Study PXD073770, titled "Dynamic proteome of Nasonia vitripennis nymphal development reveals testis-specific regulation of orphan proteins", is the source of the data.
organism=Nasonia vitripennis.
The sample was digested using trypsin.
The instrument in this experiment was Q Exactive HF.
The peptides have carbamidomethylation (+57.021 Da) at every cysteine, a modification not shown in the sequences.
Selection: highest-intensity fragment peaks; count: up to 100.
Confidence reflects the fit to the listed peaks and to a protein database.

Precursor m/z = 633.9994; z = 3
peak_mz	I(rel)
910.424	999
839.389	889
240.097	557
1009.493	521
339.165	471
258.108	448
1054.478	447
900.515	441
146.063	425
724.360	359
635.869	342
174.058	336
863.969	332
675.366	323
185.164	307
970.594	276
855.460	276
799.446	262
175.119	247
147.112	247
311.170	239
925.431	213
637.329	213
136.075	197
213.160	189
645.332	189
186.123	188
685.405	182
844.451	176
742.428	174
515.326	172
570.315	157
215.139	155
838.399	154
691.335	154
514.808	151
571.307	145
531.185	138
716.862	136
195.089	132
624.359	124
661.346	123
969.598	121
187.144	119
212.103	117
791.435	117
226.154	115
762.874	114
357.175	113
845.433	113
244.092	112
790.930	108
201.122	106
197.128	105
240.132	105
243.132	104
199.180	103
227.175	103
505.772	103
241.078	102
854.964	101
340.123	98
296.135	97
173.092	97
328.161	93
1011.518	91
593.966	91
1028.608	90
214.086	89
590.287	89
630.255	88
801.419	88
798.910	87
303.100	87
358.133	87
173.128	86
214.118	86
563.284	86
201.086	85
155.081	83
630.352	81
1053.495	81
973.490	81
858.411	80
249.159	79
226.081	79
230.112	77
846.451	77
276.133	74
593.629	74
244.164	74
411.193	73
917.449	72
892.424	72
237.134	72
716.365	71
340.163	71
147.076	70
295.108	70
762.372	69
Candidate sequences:
#1 (+42.01)-MENNVLEKPKPSSASVK, almost certain
Calculated mass: 1898.9772 Da; Mass error: -0.4 ppm; Matched intensity: 26%
Peak assignments:
ion	m/z
a1	146.063
y1	147.112
b1	174.058
b2	303.100
internal-NNV	328.161
internal-ENN-H2O	340.123
internal-ENN	358.133
y10++	514.808
b4	531.185
b5	630.255
y12++	635.869
y7	675.366
y13++	685.405
y14++	742.428
y15-NH3++	790.930
y15-NH3++ 13C	791.435
y15++	799.446
y16-H2O++	854.964
y16-NH3++	855.460
y16++	863.969
y9	900.515
y10	1028.608